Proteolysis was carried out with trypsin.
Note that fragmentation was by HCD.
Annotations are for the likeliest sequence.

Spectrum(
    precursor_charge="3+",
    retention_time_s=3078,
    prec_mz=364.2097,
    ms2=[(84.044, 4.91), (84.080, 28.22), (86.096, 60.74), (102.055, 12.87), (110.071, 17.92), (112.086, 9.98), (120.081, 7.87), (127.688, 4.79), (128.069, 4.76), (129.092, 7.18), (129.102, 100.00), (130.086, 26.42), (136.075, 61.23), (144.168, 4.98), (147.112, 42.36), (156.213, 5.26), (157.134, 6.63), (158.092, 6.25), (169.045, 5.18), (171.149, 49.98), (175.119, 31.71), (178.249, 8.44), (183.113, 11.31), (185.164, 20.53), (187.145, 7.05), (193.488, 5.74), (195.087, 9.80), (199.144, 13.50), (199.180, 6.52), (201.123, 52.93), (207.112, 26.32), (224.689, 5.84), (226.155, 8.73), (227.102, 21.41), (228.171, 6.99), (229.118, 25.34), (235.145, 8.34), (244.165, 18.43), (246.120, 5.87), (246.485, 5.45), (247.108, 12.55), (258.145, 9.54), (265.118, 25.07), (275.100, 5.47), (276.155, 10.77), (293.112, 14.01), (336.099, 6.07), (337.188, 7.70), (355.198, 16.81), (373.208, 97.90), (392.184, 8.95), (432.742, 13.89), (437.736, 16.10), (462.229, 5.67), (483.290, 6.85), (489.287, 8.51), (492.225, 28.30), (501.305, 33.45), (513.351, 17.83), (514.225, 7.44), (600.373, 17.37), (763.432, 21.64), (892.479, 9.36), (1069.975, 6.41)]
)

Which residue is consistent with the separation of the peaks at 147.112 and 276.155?
The gap amounts to 129.043; the matching residue is glutamate (E) at residue mass 129.043.

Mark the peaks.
{"147.112": "y1 +K", "276.155": "y2 +E", "373.208": "y3 +P", "501.305": "y4 +K", "600.373": "y5 +V", "763.432": "y6 +Y", "892.479": "y7 +E", "199.144": "b2 +VV", "129.102": "y1-H2O", "130.086": "y1-NH3", "258.145": "y2-H2O", "355.198": "y3-H2O", "483.290": "y4-H2O", "437.736": "y7-H2O++", "171.149": "a2", "392.184": "VEY internal", "84.044": "imm E-H2O", "84.080": "imm K-NH3", "102.055": "imm E", "136.075": "imm Y"}

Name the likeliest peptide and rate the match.
1. VVEYVKPEK, almost certain, 99%

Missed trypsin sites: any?
There are none.

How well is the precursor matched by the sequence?
m/z (calc) = 364.2096; error = +0.2 ppm.

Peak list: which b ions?
b2.

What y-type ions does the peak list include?
y1, y2, y3, y4, y5, y6 and y7.